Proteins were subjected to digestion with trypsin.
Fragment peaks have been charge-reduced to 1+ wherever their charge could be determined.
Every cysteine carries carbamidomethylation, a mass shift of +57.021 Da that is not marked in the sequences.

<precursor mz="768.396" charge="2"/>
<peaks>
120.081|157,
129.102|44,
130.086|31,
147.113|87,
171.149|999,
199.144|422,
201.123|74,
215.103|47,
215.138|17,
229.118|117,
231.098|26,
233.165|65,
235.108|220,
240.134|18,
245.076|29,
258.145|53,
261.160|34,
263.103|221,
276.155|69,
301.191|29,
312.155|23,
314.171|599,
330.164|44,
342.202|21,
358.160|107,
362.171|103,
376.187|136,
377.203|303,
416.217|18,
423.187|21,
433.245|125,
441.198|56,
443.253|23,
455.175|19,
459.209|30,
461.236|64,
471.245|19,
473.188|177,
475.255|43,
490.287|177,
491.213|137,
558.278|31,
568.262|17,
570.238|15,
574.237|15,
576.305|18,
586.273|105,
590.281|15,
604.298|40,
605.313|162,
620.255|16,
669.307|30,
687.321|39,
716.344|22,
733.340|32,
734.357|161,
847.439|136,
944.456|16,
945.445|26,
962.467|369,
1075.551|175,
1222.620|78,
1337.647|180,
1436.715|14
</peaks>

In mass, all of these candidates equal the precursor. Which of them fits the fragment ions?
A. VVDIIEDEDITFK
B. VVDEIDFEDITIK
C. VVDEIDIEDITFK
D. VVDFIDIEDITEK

The peptide is VVDFIDIEDITEK (D).

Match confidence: confident
Marked peaks: 171.149 is a2, 314.171 is b3, 199.144 is b2, 962.467 is y8, 377.203 is y3, 263.103 is internal DF, 235.108 is internal DF-CO, 1337.647 is y11, 473.188 is internal DIED, 490.287 is y4, 1075.551 is y9, 605.313 is y5, 734.357 is y6, 120.081 is immonium F, 491.213 is internal DFID, 847.439 is y7, 376.187 is internal DFI, 433.245 is a4, 229.118 is internal ID, 358.160 is internal DIE, 362.171 is internal VDF, 147.113 is y1, 1222.620 is y10, 201.123 is internal ID-CO, 276.155 is y2, 233.165 is internal FI-CO, 461.236 is b4, 258.145 is y2-H2O, 215.103 is internal VD, 330.164 is internal DIT, 129.102 is y1-H2O, 475.255 is internal VDFI, 261.160 is internal FI, 130.086 is y1-NH3, 459.209 is internal EDIT, 245.076 is internal ED, 231.098 is internal TE, 945.445 is y8-NH3, 312.155 is internal DIT-H2O, 716.344 is y6-H2O, 342.202 is internal IDI, 471.245 is internal IDIE, 215.138 is internal IT, 944.456 is y8-H2O, 1436.715 is y12